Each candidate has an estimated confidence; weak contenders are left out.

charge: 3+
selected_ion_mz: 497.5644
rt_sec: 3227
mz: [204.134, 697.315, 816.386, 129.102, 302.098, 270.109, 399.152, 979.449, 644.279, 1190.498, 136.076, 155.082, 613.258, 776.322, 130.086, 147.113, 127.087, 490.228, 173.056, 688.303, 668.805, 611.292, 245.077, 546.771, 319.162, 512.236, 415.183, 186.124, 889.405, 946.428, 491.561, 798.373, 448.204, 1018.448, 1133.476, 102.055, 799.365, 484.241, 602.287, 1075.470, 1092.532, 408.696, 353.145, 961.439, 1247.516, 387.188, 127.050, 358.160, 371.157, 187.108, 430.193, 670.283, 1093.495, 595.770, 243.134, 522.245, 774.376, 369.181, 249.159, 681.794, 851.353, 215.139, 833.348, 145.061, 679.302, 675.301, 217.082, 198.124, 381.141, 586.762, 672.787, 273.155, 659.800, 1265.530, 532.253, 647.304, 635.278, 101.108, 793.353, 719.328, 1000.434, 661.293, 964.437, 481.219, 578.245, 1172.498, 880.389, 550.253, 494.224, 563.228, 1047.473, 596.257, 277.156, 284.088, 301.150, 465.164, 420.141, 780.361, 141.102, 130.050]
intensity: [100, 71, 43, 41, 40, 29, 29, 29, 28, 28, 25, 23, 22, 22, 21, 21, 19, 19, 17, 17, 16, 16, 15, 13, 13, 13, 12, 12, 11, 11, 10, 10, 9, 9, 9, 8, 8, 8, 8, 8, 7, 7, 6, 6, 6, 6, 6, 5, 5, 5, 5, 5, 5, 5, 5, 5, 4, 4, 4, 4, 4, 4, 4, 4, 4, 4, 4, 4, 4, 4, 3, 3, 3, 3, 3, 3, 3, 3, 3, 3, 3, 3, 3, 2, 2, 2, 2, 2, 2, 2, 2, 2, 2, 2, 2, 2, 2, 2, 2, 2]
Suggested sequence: PGDEIYPRDEN(+0.98)GK
Reliability: 99%
Other contenders: none
PTMs: deamidation on N11 | Precursor error: +1.9 ppm | Matched intensity: 80% | Protein: Aldo-keto reductase family 1 member D1 (AKR1D1, P51857) | Location: 127-139 | Taxon: Homo sapiens | Measured neutral mass: 1489.671 Da
Peak annotations:
147.113 → y1
204.134 → y2
319.162 → y3
448.204 → y4
563.228 → y5
719.328 → y6
816.386 → y7
408.696 → y7++
979.449 → y8
490.228 → y8++
1092.532 → y9
546.771 → y9++
611.292 → y10++
668.805 → y11++
697.315 → y12++
155.082 → b2
270.109 → b3
399.152 → b4
512.236 → b5
675.301 → b6
522.245 → b9++
586.762 → b10++
644.279 → b11++
672.787 → b12++
129.102 → y1-H2O
130.086 → y1-NH3
186.124 → y2-H2O
187.108 → y2-NH3
301.150 → y3-H2O
430.193 → y4-H2O
798.373 → y7-H2O
799.365 → y7-NH3
961.439 → y8-H2O
481.219 → y8-H2O++
602.287 → y10-H2O++
659.800 → y11-H2O++
381.141 → b4-H2O
494.224 → b5-H2O
635.278 → b11-H2O++
127.087 → a2
371.157 → a4
484.241 → a5
647.304 → a6
491.561 → precursor-H2O+++
145.061 → GD-CO internal
173.056 → GD internal
215.139 → EI-CO internal
217.082 → DE-CO internal
243.134 → EI internal
245.077 → DE internal
249.159 → IY-CO internal
277.156 → IY internal
284.088 → GDE-H2O internal
302.098 → GDE internal
358.160 → DEI internal
415.183 → GDEI internal
532.253 → YPRD internal
613.258 → PRDEN(+0.98) internal
670.283 → PRDEN(+0.98)G internal
101.108 → K immonium
102.055 → E immonium
136.076 → Y immonium

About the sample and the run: The sample was prepared from Homo sapiens. The proteins had been digested by trypsin. Note that fragmentation was by HCD.